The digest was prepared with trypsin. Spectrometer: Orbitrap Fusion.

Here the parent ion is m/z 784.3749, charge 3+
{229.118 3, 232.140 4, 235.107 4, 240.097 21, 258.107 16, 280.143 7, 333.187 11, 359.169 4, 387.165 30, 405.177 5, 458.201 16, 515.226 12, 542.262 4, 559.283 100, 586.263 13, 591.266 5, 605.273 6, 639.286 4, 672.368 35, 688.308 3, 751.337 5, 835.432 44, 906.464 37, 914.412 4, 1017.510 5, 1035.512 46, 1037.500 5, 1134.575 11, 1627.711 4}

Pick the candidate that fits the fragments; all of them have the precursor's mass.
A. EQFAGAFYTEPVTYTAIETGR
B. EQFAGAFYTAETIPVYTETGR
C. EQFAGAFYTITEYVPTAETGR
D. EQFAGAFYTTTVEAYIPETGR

It's D: EQFAGAFYTTTVEAYIPETGR. Series b and y, matched ions: 6 for A, 6 for B, 6 for C and 13 for D.

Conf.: 99%
Assignments: internal VE at 229.12; y2 at 232.14; internal AY at 235.11; b2-H2O at 240.10; b2 at 258.11; y5^2+ at 280.14; y3 at 333.19; b3-H2O at 387.17; b3 at 405.18; b4-H2O at 458.20; b5-H2O at 515.23; y5-NH3 at 542.26; y5 at 559.28; b6-H2O at 586.26; y6 at 672.37; b7 at 751.34; y7 at 835.43; y8 at 906.46; b8 at 914.41; y9-H2O at 1017.51; y9 at 1035.51; y10 at 1134.58